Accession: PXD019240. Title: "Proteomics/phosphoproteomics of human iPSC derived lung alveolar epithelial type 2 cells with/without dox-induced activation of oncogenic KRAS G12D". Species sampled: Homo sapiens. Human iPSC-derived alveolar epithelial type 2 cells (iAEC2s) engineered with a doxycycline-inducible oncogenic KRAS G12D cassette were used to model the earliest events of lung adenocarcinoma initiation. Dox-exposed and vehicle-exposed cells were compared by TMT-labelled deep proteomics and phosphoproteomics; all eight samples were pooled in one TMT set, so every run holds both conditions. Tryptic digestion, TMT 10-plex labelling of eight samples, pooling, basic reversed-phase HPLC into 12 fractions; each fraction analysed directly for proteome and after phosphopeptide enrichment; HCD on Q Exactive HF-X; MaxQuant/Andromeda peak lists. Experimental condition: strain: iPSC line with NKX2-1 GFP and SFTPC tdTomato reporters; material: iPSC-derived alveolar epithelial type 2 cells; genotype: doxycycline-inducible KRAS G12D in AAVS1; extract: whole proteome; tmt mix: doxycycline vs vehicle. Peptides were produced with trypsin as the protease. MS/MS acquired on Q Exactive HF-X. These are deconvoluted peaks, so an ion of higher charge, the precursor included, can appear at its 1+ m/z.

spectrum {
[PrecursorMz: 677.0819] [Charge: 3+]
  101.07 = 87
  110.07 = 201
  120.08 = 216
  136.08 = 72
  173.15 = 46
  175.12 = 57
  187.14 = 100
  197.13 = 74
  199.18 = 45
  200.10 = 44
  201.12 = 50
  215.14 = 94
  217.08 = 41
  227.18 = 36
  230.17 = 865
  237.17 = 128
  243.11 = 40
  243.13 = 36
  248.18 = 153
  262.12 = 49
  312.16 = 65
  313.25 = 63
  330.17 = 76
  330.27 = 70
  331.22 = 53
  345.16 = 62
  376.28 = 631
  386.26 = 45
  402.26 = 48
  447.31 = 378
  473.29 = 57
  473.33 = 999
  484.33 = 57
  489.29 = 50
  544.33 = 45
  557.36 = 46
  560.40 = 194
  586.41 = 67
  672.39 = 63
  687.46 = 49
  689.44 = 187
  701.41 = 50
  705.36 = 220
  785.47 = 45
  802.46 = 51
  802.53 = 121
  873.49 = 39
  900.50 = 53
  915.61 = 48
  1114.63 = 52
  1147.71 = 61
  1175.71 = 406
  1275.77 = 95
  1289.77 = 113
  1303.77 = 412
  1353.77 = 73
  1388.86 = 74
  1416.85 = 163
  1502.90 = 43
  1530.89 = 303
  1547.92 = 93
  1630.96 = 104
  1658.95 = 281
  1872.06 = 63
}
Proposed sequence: LTDLDK[TMT6plex]AQLLEIAK[TMT6plex] (confidence 99%)
Modified residues: a TMT 6/10/11-plex tag on K6 and a TMT 6/10/11-plex tag on K14
Formula: C86[13C]8H163N19[15N]2O27
Monoisotopic mass: 2028.2236 Da
Precursor mass error: +0.1 ppm
Bonds covered: 8 of 13
From protein: Protein SON (SON, P18583)
Residues: 2050-2063
Species: Homo sapiens
Residues the ladder does not order: L1-T2, L4-Q8
Explained peaks: imm. Q = 101.07; a(2)+ = 187.14; b(2)-H2O+ = 197.13; b(2)+ = 215.14; intact tag = 230.17; b(3)-H2O+ = 312.16; b(3)+ = 330.17; y(1)+ = 376.28; y(2)+ = 447.31; internal DK[TMT6plex]A = 544.33; internal K[TMT6plex]AQ = 557.36; y(3)+ = 560.40; internal DK[TMT6plex]AQ = 672.39; y(4)+ = 689.44; internal DLDK[TMT6plex] = 701.41; y(5)+ = 802.53; y(6)+ = 915.61; b(8)+ = 1114.63